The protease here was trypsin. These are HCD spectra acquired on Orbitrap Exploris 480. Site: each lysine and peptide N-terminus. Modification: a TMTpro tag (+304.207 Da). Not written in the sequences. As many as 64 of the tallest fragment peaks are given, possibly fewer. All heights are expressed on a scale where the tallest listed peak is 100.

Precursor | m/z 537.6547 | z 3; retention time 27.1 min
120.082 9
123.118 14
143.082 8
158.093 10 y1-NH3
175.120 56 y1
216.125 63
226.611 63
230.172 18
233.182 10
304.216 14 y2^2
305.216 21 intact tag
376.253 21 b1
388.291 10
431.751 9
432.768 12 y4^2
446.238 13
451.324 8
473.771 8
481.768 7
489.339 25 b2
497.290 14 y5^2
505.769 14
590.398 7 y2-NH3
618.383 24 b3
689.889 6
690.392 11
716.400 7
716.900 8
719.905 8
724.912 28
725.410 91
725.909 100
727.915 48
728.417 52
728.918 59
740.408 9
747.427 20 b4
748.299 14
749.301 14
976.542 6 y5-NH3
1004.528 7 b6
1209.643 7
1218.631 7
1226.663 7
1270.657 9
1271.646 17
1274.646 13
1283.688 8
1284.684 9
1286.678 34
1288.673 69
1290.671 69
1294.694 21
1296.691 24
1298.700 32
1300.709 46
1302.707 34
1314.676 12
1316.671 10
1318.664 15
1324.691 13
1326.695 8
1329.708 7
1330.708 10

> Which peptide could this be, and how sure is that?
ALEEQEKR, 0.98

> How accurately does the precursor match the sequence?
Since the calculated m/z is 537.6501, the error works out to +8.6 ppm.

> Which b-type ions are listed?
b1, b2, b3, b4 and b6.

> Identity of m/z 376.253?
Ion b1 is the peak at m/z 376.253: the first residue (A), charge 1+.

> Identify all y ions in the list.
y1, y2, y4 and y5.